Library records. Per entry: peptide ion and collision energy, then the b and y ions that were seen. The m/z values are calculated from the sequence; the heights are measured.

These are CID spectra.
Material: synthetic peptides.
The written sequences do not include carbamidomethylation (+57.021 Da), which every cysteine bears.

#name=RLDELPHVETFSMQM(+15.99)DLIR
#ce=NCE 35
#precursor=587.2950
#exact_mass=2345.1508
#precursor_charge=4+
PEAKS
175.119:52 = y1
193.113:2 = b3^2
201.147:25 = y3^2
270.192:11 = b2
287.824:174 = b7^3
288.203:174 = y2
314.177:8 = b5^2
332.178:96 = y5^2
385.219:23 = b3
396.208:303 = y6^2
397.544:62 = b10^3
401.287:103 = y3
431.233:81 = b7^2
461.728:193 = y7^2
475.577:81 = b12^3
505.244:71 = y8^2
514.262:75 = b4
516.314:431 = y4
519.257:119 = b13^3
545.288:73 = b9^2
561.943:206 = b14^3
578.778:569 = y9^2
595.812:45 = b10^2
611.639:621 = y15^3
627.346:29 = b5
629.302:21 = y10^2
649.298:198 = b16^3
654.654:17 = y16^3
663.349:589 = y5
669.346:212 = b11^2
686.992:76 = b17^3
693.823:32 = y11^2
712.862:999 = b12^2
724.399:90 = b6
724.687:90 = b18^3
730.690:35 = y18^3
743.357:26 = y12^2
778.382:365 = b13^2
791.408:274 = y6
811.887:11 = y13^2
842.412:253 = b14^2
860.413:7 = y14^2
861.458:7 = b7
915.929:26 = b15^2
916.955:16 = y15^2
922.448:17 = y7
960.526:7 = b8
973.443:88 = b16^2
981.477:5 = y16^2
1009.481:12 = y8
1029.985:77 = b17^2
1038.990:1 = y17^2
1086.527:1 = b18^2
1156.549:1 = y9
1555.757:2 = b13

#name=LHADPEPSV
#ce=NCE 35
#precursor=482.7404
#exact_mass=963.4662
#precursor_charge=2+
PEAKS
205.118:45 = y2
219.111:46 = b4^2
251.150:49 = b2
302.171:974 = y3
322.187:42 = b3
332.158:9 = b6^2
380.685:119 = b7^2
424.201:599 = b8^2
426.198:56 = y8^2
431.214:41 = y4
437.214:147 = b4
528.266:85 = y5
534.267:19 = b5
643.293:39 = y6
663.310:999 = b6
714.330:26 = y7
760.362:27 = b7
847.394:109 = b8
851.389:6 = y8

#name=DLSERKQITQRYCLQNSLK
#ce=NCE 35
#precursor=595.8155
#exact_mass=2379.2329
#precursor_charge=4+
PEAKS
174.118:5 = y3^2
229.118:218 = b2
231.140:33 = y4^2
260.197:74 = y2
286.487:32 = b7^3
295.169:20 = y5^2
301.151:26 = b5^2
316.150:66 = b3
324.182:15 = b8^3
347.229:101 = y3
365.198:39 = b6^2
394.541:22 = y9^3
429.227:196 = b7^2
437.228:36 = y10^3
445.193:63 = b4
452.585:68 = b11^3
461.272:104 = y4
508.605:63 = y12^3
513.258:124 = y8^2
536.293:115 = b9^2
551.291:199 = y13^3
560.283:228 = b13^3
589.330:25 = y5
591.308:2 = y9^2
597.977:7 = b14^3
600.323:59 = b10^2
601.294:116 = b5
640.663:366 = b15^3
655.338:356 = y10^2
678.373:385 = b11^2
678.678:385 = b16^3
705.862:724 = y11^2
707.688:596 = b17^3
729.389:396 = b6
745.383:310 = b18^3
755.743:198 = y18^3
762.404:999 = y12^2
826.433:381 = y13^2
839.920:75 = b13^2
857.448:46 = b7
862.445:53 = y7
890.480:81 = y14^2
896.462:82 = b14^2
960.491:162 = b15^2
968.531:15 = y15^2
970.532:38 = b8
1017.513:59 = b16^2
1025.508:38 = y8
1061.029:109 = b17^2
1071.579:4 = b9
1076.568:6 = y17^2
1117.571:34 = b18^2
1181.609:2 = y9

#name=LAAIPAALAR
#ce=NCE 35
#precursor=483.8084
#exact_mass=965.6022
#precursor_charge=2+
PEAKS
175.119:13 = y1
185.128:51 = b2
246.156:14 = y2
251.161:2 = y5^2
256.166:122 = b3
299.687:30 = y6^2
356.229:14 = y7^2
359.240:13 = y3
369.250:412 = b4
391.748:11 = y8^2
427.266:9 = y9^2
430.277:11 = y4
466.302:79 = b5
501.314:15 = y5
537.340:12 = b6
598.367:999 = y6
608.377:14 = b7
711.451:39 = y7
721.461:14 = b8
782.488:151 = y8
792.498:8 = b9
853.525:7 = y9

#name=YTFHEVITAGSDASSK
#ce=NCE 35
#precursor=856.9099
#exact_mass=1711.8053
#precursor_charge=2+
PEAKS
265.118:5 = b2
321.177:40 = y3
392.214:184 = y4
412.187:11 = b3
412.193:11 = y9^2
496.248:20 = b8^2
507.241:52 = y5
549.246:162 = b4
560.277:6 = b10^2
594.273:89 = y6
603.793:11 = b11^2
651.294:999 = y7
651.320:999 = y13^2
661.307:29 = b12^2
678.288:461 = b5
696.825:19 = b13^2
722.332:425 = y8
724.854:331 = y14^2
740.341:27 = b14^2
775.378:89 = y15^2
777.357:611 = b6
783.857:41 = b15^2
823.379:946 = y9
890.441:466 = b7
936.463:906 = y10
991.488:170 = b8
1035.532:829 = y11
1062.526:270 = b9
1119.547:77 = b10
1164.574:706 = y12
1206.579:43 = b11
1301.633:168 = y13
1321.606:193 = b12
1392.643:83 = b13
1448.702:36 = y14
1479.675:61 = b14
1549.749:18 = y15
1566.707:23 = b15

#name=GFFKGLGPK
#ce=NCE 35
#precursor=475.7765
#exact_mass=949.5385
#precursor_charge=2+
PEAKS
147.113:21 = y1
205.097:130 = b2
244.166:85 = y2
300.197:10 = y6^2
301.187:234 = y3
352.166:63 = b3
354.197:2 = b7^2
373.732:999 = y7^2
402.724:3 = b8^2
414.271:46 = y4
447.266:184 = y8^2
471.293:347 = y5
480.261:4 = b4
537.282:15 = b5
599.388:521 = y6
650.366:90 = b6
707.388:110 = b7
746.456:666 = y7
804.440:21 = b8
893.524:1 = y8

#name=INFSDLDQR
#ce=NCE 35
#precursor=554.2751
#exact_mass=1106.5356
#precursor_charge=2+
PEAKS
175.119:17 = y1
228.134:344 = b2
303.178:274 = y2
323.661:1 = y5^2
367.177:2 = y6^2
375.203:182 = b3
418.204:173 = y3
440.712:91 = y7^2
462.235:63 = b4
497.733:105 = y8^2
531.289:175 = y4
577.262:64 = b5
646.315:248 = y5
690.346:47 = b6
733.348:583 = y6
805.373:185 = b7
880.416:999 = y7
933.431:22 = b8
994.459:98 = y8